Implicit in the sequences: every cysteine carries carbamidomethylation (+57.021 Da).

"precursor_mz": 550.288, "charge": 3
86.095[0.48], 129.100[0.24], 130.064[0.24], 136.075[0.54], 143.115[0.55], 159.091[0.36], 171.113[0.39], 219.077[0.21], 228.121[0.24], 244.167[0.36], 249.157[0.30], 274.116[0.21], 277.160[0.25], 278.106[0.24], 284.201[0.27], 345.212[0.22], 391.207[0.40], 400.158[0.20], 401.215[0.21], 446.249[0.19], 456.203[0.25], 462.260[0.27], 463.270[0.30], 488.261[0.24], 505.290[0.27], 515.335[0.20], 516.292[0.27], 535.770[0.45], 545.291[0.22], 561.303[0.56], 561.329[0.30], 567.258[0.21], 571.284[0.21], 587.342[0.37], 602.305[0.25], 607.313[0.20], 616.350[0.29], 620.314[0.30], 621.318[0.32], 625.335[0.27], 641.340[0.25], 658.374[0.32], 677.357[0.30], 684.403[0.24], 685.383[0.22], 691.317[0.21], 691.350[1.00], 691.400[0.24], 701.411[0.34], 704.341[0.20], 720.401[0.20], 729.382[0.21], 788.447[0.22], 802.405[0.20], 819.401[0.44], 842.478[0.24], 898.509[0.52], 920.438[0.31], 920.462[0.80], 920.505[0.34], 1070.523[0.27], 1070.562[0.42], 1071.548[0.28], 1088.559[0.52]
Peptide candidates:
1. AVIYNPATQADWTAK [99%]
Modifications: none
Elemental formula: C75H113N19O23
Theoretical neutral mass: 1647.8257 Da
Explained intensity: 36%
Bond coverage: 7 of 14
From protein: Myosin-10 (MYH10, P35580)
Protein positions: 19-33
Precursor neutral mass: 1647.842 Da
Ions assigned: 620.314 is y(5), 691.350 is y(6), 819.401 is y(7), 920.438 is y(8), 1088.559 is y(10), 171.113 is b(2), 284.201 is b(3), 561.303 is b(5), 729.382 is b(7), 602.305 is y(5)-H2O, 1070.523 is y(10)-H2O, 535.770 is y(10)-H2O++, 641.340 is b(6)-NH3, 143.115 is a(2), 86.095 is L/I immonium, 136.075 is Y immonium, 159.091 is W immonium

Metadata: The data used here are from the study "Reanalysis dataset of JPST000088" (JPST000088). Biological source: Homo sapiens. Raw data were re-searched with three search engines and a combined score under target-decoy FDR control. Runs are repeated analyses of the same fibroblast line, with no experimental groups. Digestion enzyme: trypsin. Measured on TripleTOF 5600.